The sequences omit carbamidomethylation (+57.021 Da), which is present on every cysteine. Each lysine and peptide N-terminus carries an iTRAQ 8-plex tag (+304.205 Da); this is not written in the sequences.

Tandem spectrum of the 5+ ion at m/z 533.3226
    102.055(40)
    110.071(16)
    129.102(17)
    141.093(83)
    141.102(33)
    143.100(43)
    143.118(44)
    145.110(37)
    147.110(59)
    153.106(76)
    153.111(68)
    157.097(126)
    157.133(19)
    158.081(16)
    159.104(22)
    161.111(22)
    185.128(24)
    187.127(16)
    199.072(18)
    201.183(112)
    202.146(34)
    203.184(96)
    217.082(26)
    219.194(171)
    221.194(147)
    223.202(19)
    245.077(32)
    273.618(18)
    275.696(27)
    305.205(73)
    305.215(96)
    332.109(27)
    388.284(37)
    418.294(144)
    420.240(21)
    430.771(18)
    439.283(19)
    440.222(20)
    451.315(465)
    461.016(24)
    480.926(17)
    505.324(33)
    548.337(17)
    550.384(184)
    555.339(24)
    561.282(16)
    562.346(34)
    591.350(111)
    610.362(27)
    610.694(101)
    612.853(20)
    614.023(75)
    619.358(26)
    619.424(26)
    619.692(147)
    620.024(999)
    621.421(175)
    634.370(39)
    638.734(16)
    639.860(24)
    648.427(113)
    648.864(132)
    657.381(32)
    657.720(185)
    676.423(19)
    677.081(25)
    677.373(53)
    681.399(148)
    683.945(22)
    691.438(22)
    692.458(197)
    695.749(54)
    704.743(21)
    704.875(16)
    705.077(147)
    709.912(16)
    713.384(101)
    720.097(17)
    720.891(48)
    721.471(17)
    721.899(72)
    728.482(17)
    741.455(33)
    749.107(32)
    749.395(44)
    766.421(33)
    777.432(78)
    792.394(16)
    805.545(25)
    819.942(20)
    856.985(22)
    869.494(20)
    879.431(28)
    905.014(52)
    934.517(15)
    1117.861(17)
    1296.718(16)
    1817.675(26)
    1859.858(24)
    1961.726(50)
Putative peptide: LSEDKDEKIAAVK
Reliability: near certain, 99%
Precursor error: -8.3 ppm
Intensity explained: 58%
Bond coverage: 12 of 12
Measured neutral mass: 2661.577 Da
Order taken from the database: none
Peak labels: immonium E = 102.055, internal IA-CO = 157.133, internal IA = 185.128, internal SE-H2O = 199.072, internal SE = 217.082, internal ED = 245.077, y_2++ = 275.696, cleaved tag = 305.215, internal SED = 332.109, b_1+ = 418.294, y_1+ = 451.315, b_2+ = 505.324, internal DK = 548.337, y_2+ = 550.384, internal EK = 562.346, b_5++ = 591.350, y_6++ = 619.424, b_8+++ = 620.024, y_3+ = 621.421, b_3+ = 634.370, b_6-H2O++ = 639.860, b_6++ = 648.864, b_9+++ = 657.720, y_10+++ = 677.081, internal EDK = 677.373, b_10+++ = 681.399, y_7++ = 683.945, y_4+ = 692.458, b_7-NH3++ = 704.875, b_11+++ = 705.077, b_7++ = 713.384, y_11+++ = 720.097, y_8++ = 741.455, y_12+++ = 749.107, b_4+ = 749.395, internal EDKD = 792.394, y_5+ = 805.545, b_6+ = 1296.718

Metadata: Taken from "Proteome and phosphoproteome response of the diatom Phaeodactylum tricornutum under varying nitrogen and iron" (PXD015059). The sample was obtained from Phaeodactylum tricornutum. Sample conditions: material: cells; fraction: fraction 2. Acquired on LTQ Orbitrap Velos.